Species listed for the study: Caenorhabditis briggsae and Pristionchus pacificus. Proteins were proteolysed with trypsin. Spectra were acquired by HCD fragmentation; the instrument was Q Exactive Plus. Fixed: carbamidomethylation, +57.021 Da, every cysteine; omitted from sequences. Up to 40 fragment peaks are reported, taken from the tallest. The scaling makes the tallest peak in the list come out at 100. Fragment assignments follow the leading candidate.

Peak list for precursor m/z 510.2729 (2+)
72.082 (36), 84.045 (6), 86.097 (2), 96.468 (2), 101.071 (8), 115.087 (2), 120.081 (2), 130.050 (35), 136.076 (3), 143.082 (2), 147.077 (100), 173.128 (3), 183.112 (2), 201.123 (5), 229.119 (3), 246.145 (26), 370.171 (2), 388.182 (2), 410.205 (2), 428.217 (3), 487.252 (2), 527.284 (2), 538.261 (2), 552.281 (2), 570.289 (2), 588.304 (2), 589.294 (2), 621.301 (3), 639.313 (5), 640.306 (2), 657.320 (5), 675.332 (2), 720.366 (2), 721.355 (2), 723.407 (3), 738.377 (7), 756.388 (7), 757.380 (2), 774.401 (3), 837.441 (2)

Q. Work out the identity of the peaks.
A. y1 = 147.077, y2 = 246.145, b2 = 201.123, b5 = 487.252, b6 = 588.304, b7 = 675.332, b8 = 774.401, y1-17 = 130.050, y2-17 = 229.119, b2-18 = 183.112, b6-18 = 570.289, b7-18 = 657.320, b8-18 = 756.388, b8-17 = 757.380, a2 = 173.128, TQGT internal = 388.182, imm(V) = 72.082, imm(Q-17) = 84.045, imm(Q) = 101.071

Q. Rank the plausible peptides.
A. VTQGTTSVVQ
Posterior probability: 99%

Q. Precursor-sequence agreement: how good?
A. The computed m/z is 510.2720; the error is therefore +1.7 ppm.

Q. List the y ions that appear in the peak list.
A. y1 and y2.

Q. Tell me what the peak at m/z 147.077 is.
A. m/z 147.077 is labelled y1, which refers to the last residue (Q), charge 1+.